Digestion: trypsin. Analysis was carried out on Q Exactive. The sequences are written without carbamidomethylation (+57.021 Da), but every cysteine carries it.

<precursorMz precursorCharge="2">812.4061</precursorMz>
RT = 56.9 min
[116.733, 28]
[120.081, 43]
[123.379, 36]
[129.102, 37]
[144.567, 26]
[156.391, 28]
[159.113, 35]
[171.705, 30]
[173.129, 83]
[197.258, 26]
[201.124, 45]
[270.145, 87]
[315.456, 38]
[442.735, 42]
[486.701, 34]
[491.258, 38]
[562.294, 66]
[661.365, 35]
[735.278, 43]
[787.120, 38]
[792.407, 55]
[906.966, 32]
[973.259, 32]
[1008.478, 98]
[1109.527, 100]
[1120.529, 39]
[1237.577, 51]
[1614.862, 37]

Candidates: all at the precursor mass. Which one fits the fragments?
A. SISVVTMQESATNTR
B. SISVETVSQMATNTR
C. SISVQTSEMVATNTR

C, which is SISVQTSEMVATNTR. Matched fragment ions of the b and y series: 4 for A, 4 for B and 8 for C.

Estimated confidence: 0.99
Matched peaks:
173.129  a2
201.124  b2
270.145  b3-H2O
491.258  y4
562.294  y5
661.365  y6
792.407  y7
1008.478  y9
1109.527  y10
1237.577  y11